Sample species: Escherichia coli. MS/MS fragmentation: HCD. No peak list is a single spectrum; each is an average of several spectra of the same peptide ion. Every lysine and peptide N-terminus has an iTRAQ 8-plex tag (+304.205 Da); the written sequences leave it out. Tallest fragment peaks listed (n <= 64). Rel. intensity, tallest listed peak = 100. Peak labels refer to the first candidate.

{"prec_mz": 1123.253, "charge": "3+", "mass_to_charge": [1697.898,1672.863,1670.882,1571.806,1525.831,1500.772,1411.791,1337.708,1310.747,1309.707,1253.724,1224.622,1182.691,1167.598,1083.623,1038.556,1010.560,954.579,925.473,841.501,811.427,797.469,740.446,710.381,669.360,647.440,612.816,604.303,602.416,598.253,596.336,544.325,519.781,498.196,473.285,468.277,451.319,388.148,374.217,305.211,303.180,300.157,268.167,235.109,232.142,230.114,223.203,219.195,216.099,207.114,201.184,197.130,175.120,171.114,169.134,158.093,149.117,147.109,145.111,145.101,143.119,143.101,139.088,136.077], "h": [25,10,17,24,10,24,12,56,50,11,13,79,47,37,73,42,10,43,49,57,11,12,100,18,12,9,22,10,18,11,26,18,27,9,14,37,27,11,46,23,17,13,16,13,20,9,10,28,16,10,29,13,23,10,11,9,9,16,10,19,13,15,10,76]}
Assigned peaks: 136.077 (imm. Y), 143.119 (int(GI-CO)), 158.093 (y1-NH3), 169.134 (int(PV-CO)), 171.114 (int(GI)), 175.120 (y1), 197.130 (int(PV)), 207.114 (int(YA-CO)), 216.099 (int(NT)), 230.114 (int(TGA)), 232.142 (y2), 235.109 (int(YA)), 268.167 (int(PVA)), 300.157 (int(IEG)), 303.180 (y3), 305.211 (cleaved tag), 374.217 (y4), 388.148 (int(GDNT)), 468.277 (b1), 473.285 (y5), 544.325 (y6), 596.336 (b2), 710.381 (b3), 740.446 (y8), 811.427 (b4), 841.501 (y9), 925.473 (b5), 954.579 (y10), 1010.560 (a6), 1038.556 (b6), 1083.623 (y11), 1167.598 (b7), 1182.691 (y12), 1224.622 (b8), 1253.724 (y13), 1309.707 (a9), 1310.747 (y14), 1337.708 (b9), 1411.791 (y15), 1500.772 (b10), 1525.831 (y16), 1571.806 (b11), 1670.882 (b12), 1697.898 (y18)
Likeliest peptide: YQNTNIEGIYAVGDNTGAVELTPVAVAAGR
Confidence in the match: 99%
Modifications: only the fixed ones; Molecular formula: C140[13C]7H235N40[15N]O49; Protein's organism: Escherichia coli